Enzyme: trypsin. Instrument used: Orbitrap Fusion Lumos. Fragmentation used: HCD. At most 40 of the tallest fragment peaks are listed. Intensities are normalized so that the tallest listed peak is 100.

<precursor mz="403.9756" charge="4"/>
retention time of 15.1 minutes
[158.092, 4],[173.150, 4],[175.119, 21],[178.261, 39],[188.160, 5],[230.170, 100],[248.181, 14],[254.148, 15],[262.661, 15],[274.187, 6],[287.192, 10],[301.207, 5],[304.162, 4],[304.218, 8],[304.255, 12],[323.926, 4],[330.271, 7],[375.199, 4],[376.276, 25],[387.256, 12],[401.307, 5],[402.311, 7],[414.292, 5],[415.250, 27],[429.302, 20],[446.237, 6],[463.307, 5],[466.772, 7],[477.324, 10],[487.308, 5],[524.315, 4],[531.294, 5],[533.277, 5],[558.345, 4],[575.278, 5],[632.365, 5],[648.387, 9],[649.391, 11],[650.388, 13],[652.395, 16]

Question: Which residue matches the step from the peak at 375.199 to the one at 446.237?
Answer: Difference 71.038, in line with alanine (A) (residue mass 71.037).

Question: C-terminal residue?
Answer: Arginine, R.

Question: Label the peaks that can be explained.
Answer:
* 175.12 = y1 +R
* 304.16 = y2 +E
* 375.20 = y3 +A
* 446.24 = y4 +A
* 575.28 = y5 +E
* 466.77 = y6²⁺ +K(tmt)
* 531.29 = y7²⁺ +E
* 287.19 = b1 +(tmt)-G
* 415.25 = b2 +Q
* 158.09 = y1-NH3
* 387.26 = a2
* 524.32 = a3
* 558.35 = internal K(tmt)EA
* 230.17 = tag ion

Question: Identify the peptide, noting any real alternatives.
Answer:
- (tmt)-GQHEK(tmt)EAAER [0.99]

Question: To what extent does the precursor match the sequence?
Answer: The calculated m/z comes out at 403.9756, for an error of -0.1 ppm.

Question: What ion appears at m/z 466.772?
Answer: m/z 466.772 is due to y6²⁺, that is, the last 6 residues (KEAAER), charge 2+.

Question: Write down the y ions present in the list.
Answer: y1, y2, y3, y4, y5, y6 and y7.

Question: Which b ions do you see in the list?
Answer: b1 and b2.